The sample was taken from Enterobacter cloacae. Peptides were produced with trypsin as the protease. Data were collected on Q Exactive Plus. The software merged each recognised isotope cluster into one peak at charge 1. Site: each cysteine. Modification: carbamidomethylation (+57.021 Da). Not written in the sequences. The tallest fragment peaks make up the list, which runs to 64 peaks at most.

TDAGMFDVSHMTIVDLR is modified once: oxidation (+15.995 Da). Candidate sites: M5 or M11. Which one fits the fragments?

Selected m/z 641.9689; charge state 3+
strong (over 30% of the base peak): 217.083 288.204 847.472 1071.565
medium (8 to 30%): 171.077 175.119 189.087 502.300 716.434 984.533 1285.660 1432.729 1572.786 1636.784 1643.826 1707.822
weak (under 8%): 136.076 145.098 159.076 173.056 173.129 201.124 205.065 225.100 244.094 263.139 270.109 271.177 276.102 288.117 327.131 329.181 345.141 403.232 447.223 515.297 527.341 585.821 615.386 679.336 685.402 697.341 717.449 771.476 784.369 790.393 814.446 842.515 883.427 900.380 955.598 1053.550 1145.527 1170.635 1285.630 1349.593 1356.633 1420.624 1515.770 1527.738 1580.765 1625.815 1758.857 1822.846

M5, not M11, is consistent with y7 at 847.472, y9 at 1071.565 and y12 at 1432.729. The site turns out to be M5: TDAGM[Oxidation]FDVSHMTIVDLR.

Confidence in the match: secure, 99%
Peak labels: 175.119 [y1] | 189.087 [a2] | 205.065 [GM[Oxidation] internal] | 217.083 [b2] | 225.100 [SH internal] | 244.094 [DAG internal] | 270.109 [b3-H2O] | 271.177 [y2-NH3] | 276.102 [AGM[Oxidation] internal] | 288.117 [b3] | 288.204 [y2] | 327.131 [b4-H2O] | 345.141 [b4] | 403.232 [y3] | 502.300 [y4] | 585.821 [y10^2+] | 615.386 [y5] | 716.434 [y6] | 717.449 [y6 13C] | 790.393 [y13^2+] | 847.472 [y7] | 984.533 [y8] | 1053.550 [y9-H2O] | 1071.565 [y9] | 1170.635 [y10] | 1285.660 [y11] | 1432.729 [y12] | 1515.770 [y13-CH4SO] | 1572.786 [y14-CH4SO] | 1636.784 [y14] | 1643.826 [y15-CH4SO] | 1707.822 [y15] | 1758.857 [y16-CH4SO] | 1822.846 [y16]